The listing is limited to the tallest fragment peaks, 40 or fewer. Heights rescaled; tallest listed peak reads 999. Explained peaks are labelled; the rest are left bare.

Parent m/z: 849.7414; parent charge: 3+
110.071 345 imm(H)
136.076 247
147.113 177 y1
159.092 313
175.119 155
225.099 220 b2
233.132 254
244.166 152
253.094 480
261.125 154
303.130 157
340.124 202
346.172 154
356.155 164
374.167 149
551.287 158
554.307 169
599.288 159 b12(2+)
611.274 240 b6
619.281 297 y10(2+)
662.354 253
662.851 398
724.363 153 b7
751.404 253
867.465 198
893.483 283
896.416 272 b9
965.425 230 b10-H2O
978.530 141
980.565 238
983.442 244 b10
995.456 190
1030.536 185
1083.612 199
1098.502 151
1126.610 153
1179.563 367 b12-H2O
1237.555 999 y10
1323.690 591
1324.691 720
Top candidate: HSTGIDIGDSLTIPDEFTEDEKK
How sure: 90%
Modifications: none
Calculated monoisotopic mass: 2546.2024 Da
Error: -0.0 ppm
Matched intensity: 35%
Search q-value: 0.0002
Observed mass: 2546.202 Da
Residues the ladder does not order: H1-S2, T3-D6, G8-D9, L11-T12, P14-K22
Likely interfering peptide: STGGAPTFNITVTMTAK (2+, m/z 848.93): b4 303.130, b5 374.167, y5 551.287, y7 751.404, y9 978.530, y12 1323.690

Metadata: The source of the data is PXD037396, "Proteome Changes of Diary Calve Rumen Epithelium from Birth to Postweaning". Sample from Bos taurus. Conditions of this sample: strain: Holstein; material: rumen epithelium. Proteolytic enzyme: trypsin. Acquisition details: instrument Q Exactive HF, fragmentation HCD.